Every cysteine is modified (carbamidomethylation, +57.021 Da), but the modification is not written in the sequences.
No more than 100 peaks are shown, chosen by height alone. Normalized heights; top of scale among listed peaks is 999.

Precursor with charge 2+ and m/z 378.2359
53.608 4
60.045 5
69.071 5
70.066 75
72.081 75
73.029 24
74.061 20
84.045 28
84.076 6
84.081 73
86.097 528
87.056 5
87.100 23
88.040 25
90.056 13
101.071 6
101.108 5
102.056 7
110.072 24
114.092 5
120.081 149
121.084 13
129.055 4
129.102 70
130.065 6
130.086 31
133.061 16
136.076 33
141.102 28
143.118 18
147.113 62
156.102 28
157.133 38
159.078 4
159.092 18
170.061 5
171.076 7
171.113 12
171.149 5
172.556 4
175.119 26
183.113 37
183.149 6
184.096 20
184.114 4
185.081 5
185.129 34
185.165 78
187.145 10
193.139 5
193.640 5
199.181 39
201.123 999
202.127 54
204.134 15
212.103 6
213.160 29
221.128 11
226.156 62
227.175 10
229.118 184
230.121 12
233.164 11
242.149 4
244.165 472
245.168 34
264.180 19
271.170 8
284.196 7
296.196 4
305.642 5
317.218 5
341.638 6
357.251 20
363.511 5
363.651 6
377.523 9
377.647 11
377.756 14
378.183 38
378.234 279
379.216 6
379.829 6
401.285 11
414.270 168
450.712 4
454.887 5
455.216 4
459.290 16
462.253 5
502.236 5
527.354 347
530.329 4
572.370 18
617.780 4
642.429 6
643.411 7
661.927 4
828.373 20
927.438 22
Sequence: DILGLPK, very high, 98%
PTMs: none | Precursor mass error: -2.2 ppm | Backbone bonds with an ion: 5 of 6 | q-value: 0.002 | Source protein: SWR1-complex protein 4 (SWC4, Q8VZL6) | Location: 8-14 | Order not fixed by the main ion series: D1-I2
Annotation: 201.123 is a2 | 86.097 is Imm-L/I | 244.165 is y2 | 527.354 is y5 | 378.234 is precursor++ | 229.118 is b2 | 414.270 is y4 | 70.066 is Imm-P | 84.081 is Imm-K-NH3 | 129.102 is y1-H2O | 147.113 is y1 | 226.156 is y2-H2O | 202.127 is a2 13C | 199.181 is int(IL-CO) | 245.168 is y2 13C | 130.086 is y1-NH3 | 88.040 is a1 | 87.100 is Imm-L/I 13C | 357.251 is y3 | 264.180 is y5++ | 143.118 is int(LG-CO) | 230.121 is b2 13C | 171.113 is int(LG) | 227.175 is int(IL) | 284.196 is int(ILG) | 101.108 is Imm-K

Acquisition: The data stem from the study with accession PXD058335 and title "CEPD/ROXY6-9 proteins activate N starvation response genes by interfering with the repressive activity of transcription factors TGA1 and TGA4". The material is from Arabidopsis thaliana. Proteolytic enzyme: trypsin. The mass spectrometer was Q Exactive HF. These are deconvoluted peaks, so an ion of higher charge, the precursor included, can appear at its 1+ m/z.